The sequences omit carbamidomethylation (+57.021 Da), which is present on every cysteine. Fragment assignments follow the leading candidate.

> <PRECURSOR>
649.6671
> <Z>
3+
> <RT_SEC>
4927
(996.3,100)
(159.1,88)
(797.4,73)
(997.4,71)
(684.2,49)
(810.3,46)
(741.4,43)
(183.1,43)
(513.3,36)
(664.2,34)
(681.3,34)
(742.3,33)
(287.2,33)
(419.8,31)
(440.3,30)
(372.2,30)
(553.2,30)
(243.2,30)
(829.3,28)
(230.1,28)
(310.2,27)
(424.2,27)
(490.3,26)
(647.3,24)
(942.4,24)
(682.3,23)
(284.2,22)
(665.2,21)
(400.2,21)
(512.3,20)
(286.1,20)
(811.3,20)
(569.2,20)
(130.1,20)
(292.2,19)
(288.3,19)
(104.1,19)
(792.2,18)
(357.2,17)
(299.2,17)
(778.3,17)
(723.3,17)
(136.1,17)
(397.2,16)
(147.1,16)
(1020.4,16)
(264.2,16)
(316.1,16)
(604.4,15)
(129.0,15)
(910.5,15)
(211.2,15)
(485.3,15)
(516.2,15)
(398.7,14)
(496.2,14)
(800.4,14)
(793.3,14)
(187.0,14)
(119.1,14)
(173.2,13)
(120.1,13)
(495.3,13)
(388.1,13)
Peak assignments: 129.0 y1-H2O; 130.1 y1-NH3; 136.1 imm. Y; 147.1 y1; 159.1 imm. W; 230.1 b2; 287.2 b3; 292.2 y2-H2O; 310.2 y2; 372.2 a4; 400.2 b4; 419.8 b8++; 424.2 y3; 485.3 a5; 495.3 b5-H2O; 496.2 b5-NH3; 513.3 b5; 553.2 y4; 569.2 b10++; 681.3 y5; 723.3 b7-H2O; 741.4 b7; 810.3 y6; 811.3 y6 13C; 996.3 y7; 997.4 y7 13C
Interpretation: TQGLLLDPIWEQENYK
Estimated probability: 0.99
PTMs: none; Chemical formula: C89H135N21O28; Theoretical neutral mass: 1945.9785 Da; Precursor error: +0.5 ppm; Residues whose order the peaks leave open: T1-Q2, L6-D7

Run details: The origin of the sample is Salmonella phage SPN3US. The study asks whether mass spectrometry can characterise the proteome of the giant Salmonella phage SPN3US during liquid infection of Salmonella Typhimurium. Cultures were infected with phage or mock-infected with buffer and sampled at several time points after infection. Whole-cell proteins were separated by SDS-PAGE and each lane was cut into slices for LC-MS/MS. Recorded for this sample: material: cells; medium: M9CA medium with glucose. Enzyme: trypsin. Measured on Orbitrap Fusion Lumos. Low-resolution MS/MS; allow 0.5 m/z on fragment masses.